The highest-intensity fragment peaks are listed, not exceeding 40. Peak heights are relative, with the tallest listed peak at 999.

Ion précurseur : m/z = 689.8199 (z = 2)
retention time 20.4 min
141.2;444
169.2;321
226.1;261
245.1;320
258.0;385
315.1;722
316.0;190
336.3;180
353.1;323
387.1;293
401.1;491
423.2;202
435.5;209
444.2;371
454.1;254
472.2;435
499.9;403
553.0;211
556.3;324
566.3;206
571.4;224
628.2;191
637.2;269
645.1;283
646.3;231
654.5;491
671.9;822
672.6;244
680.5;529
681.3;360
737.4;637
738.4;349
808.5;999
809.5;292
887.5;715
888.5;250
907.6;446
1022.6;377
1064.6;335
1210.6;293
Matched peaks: y9 (808.5), y3 (315.1), y8 (737.4), y7 (680.5), y14++ (654.5), y10 (907.6), a2 (141.2), b5 (472.2), y11 (1022.6), y8 M+1 (738.4), b12 (1064.6), b2 (169.2), y13 (1210.6), y9 M+1 (809.5), b6 (571.4), y6 (566.3)
Ranked matches:
1. APSTDVAGNGGHPQA [0.99]
Chemical formula: C56H87N19O22
Calculated mass: 1377.6273 Da
Matched intensity: 48%
Bonds covered: 9 of 14
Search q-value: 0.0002
Species: Methylorubrum extorquens

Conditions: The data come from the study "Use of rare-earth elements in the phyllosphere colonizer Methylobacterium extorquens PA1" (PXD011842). The sample material stems from Methylorubrum extorquens PA1. Cells lysed in 8 M urea by sonication, reduced with TCEP, alkylated with iodoacetamide, trypsin-digested, C18-desalted; nanoLC on a 50 cm EASY-Spray C18 column, Orbitrap Fusion DDA top-speed with HCD and ion-trap MS2. Conditions of this sample: strain: PA1; material: bacterial cells. enzyme=trypsin. Recorded with HCD fragmentation (instrument: Orbitrap Fusion). Low-resolution MS/MS; allow 0.5 m/z on fragment masses.